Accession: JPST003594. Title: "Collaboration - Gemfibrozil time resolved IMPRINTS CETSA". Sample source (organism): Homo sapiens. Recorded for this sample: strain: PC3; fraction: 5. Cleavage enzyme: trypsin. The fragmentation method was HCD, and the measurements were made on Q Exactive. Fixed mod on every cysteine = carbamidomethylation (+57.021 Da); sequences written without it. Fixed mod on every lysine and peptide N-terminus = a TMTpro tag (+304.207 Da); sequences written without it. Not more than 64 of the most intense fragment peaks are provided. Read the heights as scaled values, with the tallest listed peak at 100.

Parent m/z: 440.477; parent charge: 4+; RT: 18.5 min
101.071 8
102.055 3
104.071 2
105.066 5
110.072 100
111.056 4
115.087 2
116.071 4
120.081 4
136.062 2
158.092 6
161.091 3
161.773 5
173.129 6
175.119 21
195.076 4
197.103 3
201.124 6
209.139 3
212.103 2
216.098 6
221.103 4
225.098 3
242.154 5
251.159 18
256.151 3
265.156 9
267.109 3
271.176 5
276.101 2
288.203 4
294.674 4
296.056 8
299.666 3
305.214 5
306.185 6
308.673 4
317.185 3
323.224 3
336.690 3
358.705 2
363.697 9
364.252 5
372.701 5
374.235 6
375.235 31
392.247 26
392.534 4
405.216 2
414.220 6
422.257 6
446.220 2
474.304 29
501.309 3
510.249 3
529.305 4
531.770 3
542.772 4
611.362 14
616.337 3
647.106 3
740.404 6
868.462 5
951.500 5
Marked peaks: 175.12 -> y1 +R, 288.20 -> y2 +L, 375.24 -> y3 +S, 474.30 -> y4 +V, 611.36 -> y5 +H, 306.19 -> y5++, 740.40 -> y6 +E, 868.46 -> y7 +Q, 392.25 -> b1 +S, 529.31 -> b2 +H, 265.16 -> b2++, 616.34 -> b3 +S, 308.67 -> b3++, 372.70 -> b4++ +Q, 446.22 -> b5++ +M(+15.99), 510.25 -> b6++ +Q, 158.09 -> y1-NH3, 271.18 -> y2-NH3, 951.50 -> y8-CH4SO, 256.15 -> b2-H2O++, 299.67 -> b3-H2O++, 363.70 -> b4-H2O++, 364.25 -> a1, 501.31 -> a2, 173.13 -> int SL-CO, 197.10 -> int HS-CO, 201.12 -> int SL, 216.10 -> int SQ, 225.10 -> int HS, 267.11 -> int EH, 276.10 -> int QM(+15.99), 101.07 -> immonium Q, 102.06 -> immonium E, 110.07 -> immonium H, 305.21 -> intact tag
Best hit: SHSQM(+15.99)QEHVSLR [very high, 99%]
Mods: oxidation on M5 | Bonds covered: 11 of 11 | Species: Homo sapiens | Peptide ends: one end was not made by the enzyme | Order taken from the database: none